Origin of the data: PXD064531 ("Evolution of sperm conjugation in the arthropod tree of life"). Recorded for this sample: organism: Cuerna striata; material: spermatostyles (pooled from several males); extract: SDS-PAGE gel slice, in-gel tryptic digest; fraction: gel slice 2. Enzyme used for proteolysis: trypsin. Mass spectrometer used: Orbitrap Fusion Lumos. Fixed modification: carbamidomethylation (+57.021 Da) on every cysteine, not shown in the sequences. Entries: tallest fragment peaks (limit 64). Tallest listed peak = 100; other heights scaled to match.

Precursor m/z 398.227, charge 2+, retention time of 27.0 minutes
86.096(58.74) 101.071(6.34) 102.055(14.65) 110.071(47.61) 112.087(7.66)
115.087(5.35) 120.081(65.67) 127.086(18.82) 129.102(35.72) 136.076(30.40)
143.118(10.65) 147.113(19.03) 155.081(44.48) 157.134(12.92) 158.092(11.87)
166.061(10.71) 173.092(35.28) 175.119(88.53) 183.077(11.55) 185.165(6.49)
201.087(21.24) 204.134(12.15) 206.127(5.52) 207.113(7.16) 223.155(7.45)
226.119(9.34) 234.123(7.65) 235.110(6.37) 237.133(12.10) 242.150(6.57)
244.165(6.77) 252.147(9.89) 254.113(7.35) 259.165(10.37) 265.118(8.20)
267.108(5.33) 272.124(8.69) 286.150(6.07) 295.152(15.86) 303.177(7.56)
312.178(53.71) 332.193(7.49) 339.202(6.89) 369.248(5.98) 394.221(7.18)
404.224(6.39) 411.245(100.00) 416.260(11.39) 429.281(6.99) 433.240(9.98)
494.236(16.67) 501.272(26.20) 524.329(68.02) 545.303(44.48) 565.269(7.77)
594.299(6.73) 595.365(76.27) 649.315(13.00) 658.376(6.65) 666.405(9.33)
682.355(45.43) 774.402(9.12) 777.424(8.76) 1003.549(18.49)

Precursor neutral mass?
The m/z less the proton mass (1.00728), all multiplied by 2, is 794.439 Da.

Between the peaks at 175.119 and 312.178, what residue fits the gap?
They sit 137.059 apart, and that matches histidine (H) (residue mass 137.059).

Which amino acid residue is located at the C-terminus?
The residue is arginine (R).

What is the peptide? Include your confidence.
EAALVHR (confidence 0.99)

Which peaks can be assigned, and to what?
175.119 [y1], 312.178 [y2], 411.245 [y3], 524.329 [y4], 595.365 [y5], 666.405 [y6], 201.087 [b2], 272.124 [b3], 158.092 [y1-NH3], 295.152 [y2-NH3], 394.221 [y3-NH3], 183.077 [b2-H2O], 254.113 [b3-H2O], 102.055 [a1], 173.092 [a2], 237.133 [int VH], 86.096 [imm L/I], 110.071 [imm H], 112.087 [imm R-NH3]

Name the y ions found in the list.
y1, y2, y3, y4, y5 and y6.